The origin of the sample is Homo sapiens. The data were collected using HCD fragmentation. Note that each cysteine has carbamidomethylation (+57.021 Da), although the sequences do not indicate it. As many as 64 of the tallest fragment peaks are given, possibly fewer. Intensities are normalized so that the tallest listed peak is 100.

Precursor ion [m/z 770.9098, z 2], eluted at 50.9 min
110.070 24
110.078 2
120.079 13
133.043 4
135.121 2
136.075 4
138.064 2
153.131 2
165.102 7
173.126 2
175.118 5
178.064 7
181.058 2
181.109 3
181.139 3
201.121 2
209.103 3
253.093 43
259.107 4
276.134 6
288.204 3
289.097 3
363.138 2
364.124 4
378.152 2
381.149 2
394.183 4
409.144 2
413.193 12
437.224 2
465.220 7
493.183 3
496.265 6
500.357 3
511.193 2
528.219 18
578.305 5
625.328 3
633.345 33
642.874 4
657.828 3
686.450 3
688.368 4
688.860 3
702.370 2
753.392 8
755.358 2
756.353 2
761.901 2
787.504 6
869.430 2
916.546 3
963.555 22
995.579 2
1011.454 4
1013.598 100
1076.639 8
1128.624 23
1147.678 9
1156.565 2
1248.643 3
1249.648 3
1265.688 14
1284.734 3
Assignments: y1 +R at 175.118, y2 +L at 288.204, y4 +LV at 500.357, y6 +SV at 686.450, y7 +T at 787.504, y8 +E at 916.546, y9 +P at 1013.598, y10 +D at 1128.624, y11 +H at 1265.688, y11++ at 633.345, b2 +FQ at 276.134, b3 +H at 413.193, b4 +D at 528.219, y9-H2O at 995.579, y12-H2O++ at 688.368, y12-NH3++ at 688.860, b2-NH3 at 259.107, b4-NH3 at 511.193, precursor-H2O++ at 761.901, int. HD at 253.093, int. QHD at 381.149, imm(H) at 110.070, imm(F) at 120.079
Best hit: FQHDPETSVLVLR (confidence 99%)
Formula: C69H109N19O21 | Calculated mass: 1539.8045 Da | Backbone bonds with an ion: 9 of 12 | Protein: Neutral alpha-glucosidase AB (GANAB, Q14697) | Taxon: Homo sapiens